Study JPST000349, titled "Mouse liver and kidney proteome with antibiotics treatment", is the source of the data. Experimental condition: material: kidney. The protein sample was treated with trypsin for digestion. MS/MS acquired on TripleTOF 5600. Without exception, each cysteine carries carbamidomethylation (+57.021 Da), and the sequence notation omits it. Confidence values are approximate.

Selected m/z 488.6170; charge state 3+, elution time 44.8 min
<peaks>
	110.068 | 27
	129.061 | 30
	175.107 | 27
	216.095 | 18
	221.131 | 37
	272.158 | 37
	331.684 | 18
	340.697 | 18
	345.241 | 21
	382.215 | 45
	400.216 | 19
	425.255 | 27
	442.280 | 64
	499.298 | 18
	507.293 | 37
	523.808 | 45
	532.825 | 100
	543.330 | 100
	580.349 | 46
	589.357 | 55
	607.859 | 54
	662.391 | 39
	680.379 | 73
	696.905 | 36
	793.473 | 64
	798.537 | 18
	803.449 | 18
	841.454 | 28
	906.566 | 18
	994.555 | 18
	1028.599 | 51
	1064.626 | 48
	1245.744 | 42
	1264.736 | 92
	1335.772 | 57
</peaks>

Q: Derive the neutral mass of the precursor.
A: Taking the proton mass 1.00728 off the m/z and then multiplying by 3 gives 1462.829 Da.

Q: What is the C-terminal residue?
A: Arginine, symbol R.

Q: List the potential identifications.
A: AGASLGTLLHTPGLR (confidence 99%)

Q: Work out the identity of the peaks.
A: 442.280 -> y4 | 543.330 -> y5 | 680.379 -> y6 | 340.697 -> y6++ | 793.473 -> y7 | 906.566 -> y8 | 1064.626 -> y10 | 532.825 -> y10++ | 589.357 -> y11++ | 1264.736 -> y12 | 1335.772 -> y13 | 696.905 -> y14++ | 400.216 -> b5 | 425.255 -> y4-NH3 | 331.684 -> y6-H2O++ | 523.808 -> y10-H2O++ | 580.349 -> y11-H2O++ | 382.215 -> b5-H2O | 110.068 -> immonium H

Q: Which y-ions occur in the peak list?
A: y4, y5, y6, y7, y8, y10, y11, y12, y13 and y14.

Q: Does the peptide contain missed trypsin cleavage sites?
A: No, none.

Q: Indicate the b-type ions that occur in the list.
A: b5.